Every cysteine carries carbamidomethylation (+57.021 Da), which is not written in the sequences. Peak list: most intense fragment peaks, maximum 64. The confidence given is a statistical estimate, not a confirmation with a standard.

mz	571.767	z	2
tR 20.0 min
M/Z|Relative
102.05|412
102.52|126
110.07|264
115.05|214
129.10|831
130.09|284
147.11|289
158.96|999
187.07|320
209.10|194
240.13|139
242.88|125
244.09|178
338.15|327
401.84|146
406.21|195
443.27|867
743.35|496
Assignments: immonium E = 102.05 | immonium H = 110.07 | b2 = 115.05 | y1-18 = 129.10 | y1-17 = 130.09 | y1 = 147.11 | b3 = 244.09 | int AHE = 338.15 | y3 = 406.21 | y6 = 743.35
Best candidate: GGEGVAHEMQK [0.99]
Bond coverage: 5 of 10 | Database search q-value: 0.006 | Neutral mass: 1141.519 Da | Stretches of unproven order: G4-V5, A6-E8, M9-Q10

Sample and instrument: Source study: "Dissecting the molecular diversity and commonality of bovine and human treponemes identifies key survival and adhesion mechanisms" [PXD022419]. Experimental condition: material: cell pellet. The peptides come from proteins digested with trypsin. What were the spectra measured on? Q Exactive.